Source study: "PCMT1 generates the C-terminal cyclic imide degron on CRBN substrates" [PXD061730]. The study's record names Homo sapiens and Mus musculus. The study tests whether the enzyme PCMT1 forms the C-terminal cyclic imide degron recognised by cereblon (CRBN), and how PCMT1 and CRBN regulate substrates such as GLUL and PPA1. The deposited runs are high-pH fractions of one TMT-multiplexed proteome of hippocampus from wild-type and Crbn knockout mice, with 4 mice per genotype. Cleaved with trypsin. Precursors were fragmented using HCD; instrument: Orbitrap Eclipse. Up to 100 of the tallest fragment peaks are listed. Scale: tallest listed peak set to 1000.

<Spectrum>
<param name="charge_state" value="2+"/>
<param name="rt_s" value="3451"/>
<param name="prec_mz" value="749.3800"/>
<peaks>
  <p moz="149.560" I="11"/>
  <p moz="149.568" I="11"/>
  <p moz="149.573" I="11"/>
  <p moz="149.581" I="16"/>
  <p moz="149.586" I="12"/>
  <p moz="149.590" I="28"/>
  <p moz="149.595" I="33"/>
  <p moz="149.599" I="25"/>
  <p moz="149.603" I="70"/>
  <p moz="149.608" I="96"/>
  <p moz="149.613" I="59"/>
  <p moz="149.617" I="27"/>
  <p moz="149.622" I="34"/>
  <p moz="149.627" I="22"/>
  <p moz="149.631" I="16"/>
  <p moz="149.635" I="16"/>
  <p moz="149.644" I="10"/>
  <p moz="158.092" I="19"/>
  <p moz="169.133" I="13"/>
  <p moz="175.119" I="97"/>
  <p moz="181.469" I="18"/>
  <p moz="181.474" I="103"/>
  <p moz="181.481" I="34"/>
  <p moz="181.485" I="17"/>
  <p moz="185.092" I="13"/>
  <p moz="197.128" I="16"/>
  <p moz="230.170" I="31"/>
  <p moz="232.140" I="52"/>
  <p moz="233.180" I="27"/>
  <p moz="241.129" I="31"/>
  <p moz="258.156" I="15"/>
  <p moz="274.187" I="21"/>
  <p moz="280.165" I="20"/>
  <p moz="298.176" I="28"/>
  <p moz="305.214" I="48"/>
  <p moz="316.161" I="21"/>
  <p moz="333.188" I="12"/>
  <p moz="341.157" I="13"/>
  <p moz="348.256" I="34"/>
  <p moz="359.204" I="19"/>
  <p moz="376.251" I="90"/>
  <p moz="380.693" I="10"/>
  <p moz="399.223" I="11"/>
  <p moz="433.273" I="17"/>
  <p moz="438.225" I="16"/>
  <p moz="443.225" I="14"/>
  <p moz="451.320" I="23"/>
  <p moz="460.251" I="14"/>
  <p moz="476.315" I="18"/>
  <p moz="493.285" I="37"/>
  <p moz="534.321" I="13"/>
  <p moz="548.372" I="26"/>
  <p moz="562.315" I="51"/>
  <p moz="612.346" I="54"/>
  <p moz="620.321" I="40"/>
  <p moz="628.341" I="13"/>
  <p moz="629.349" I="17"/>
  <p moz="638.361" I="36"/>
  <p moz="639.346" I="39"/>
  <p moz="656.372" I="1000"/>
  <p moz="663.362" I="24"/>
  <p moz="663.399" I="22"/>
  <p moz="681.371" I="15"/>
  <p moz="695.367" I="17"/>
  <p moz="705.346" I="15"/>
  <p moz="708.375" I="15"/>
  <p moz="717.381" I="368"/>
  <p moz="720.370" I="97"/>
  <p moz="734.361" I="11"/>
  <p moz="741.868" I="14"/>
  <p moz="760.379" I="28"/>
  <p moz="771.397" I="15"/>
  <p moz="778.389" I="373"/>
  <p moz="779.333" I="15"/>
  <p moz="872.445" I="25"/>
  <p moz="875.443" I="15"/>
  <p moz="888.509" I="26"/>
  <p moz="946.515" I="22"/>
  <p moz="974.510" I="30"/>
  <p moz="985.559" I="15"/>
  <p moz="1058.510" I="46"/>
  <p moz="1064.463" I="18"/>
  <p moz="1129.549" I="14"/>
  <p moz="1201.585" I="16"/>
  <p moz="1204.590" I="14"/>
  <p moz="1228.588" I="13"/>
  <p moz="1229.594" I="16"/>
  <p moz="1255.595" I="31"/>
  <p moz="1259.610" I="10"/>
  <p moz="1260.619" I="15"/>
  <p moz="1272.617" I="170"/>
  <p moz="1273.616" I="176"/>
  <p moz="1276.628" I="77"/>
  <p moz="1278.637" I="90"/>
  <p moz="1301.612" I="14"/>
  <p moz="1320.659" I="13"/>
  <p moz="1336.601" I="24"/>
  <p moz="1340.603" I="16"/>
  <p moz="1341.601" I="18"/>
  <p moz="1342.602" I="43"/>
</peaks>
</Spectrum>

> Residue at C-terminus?
The residue is arginine (R).

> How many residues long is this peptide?
Residues: 11.

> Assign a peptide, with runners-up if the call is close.
(+304.21)-AGETDPVTTM(+15.99)R
ID confidence: 0.99
Other possibilities: nothing close

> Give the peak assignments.
158.092: y1-NH3
175.119: y1
258.156: y2-CH4SO
305.214: cleaved tag
348.256: a1
359.204: y3-CH4SO
376.251: b1
433.273: b2
460.251: y4-CH4SO
534.321: a3
562.315: b3
656.372: y6-CH4SO
663.362: b4
717.381: parent-CH4SO^2+
720.370: y6
760.379: b5-H2O
771.397: y7-CH4SO
778.389: b5
872.445: y8-CH4SO
875.443: b6
946.515: a7
974.510: b7
1058.510: y10-CH4SO